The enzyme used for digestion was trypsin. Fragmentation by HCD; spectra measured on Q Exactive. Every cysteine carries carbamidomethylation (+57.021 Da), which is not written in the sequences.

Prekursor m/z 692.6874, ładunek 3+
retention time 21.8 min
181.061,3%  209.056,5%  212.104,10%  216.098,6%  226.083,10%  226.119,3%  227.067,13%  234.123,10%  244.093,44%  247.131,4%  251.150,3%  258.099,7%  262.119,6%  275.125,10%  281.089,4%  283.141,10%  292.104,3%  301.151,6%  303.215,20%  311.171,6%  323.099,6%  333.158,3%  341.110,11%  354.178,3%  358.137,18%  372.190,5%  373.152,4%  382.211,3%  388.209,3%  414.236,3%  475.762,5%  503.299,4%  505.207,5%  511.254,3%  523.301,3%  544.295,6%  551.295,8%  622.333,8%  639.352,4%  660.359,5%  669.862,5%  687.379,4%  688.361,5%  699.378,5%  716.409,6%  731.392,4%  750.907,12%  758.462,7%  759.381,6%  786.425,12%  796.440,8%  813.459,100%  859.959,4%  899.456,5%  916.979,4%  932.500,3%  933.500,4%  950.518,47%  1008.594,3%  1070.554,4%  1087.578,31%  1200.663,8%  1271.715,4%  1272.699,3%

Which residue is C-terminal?
R (arginine).

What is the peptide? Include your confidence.
* DQNFAGATAIHHPNVAEKR (almost certain, 99%)

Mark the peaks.
212.104: PN internal; 216.098: a2; 226.083: b2-H2O; 227.067: b2-NH3; 234.123: NF-CO internal; 244.093: b2; 247.131: HH-CO internal; 251.150: IH internal; 262.119: NF internal; 275.125: HH internal; 301.151: AGAT internal; 303.215: y2; 311.171: PNV internal; 333.158: NFA internal; 341.110: b3-NH3; 358.137: b3; 382.211: PNVA internal; 388.209: IHH internal; 475.762: y8^2+; 503.299: y4; 505.207: b4; 511.254: PNVAE internal; 544.295: y9^2+; 639.352: PNVAEK internal; 699.378: y6-NH3; 716.409: y6; 750.907: y14^2+; 786.425: y15^2+; 796.440: y7-NH3; 813.459: y7; 859.959: y16^2+; 916.979: y17^2+; 932.500: y8-H2O; 933.500: y8-NH3; 950.518: y8; 1070.554: y9-NH3; 1087.578: y9; 1200.663: y10

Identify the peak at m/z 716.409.
The ion at m/z 716.409 is y6, corresponding to the last 6 residues (NVAEKR), charge 1+.

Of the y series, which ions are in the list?
y2, y4, y6, y7, y8, y9, y10, y14, y15, y16 and y17.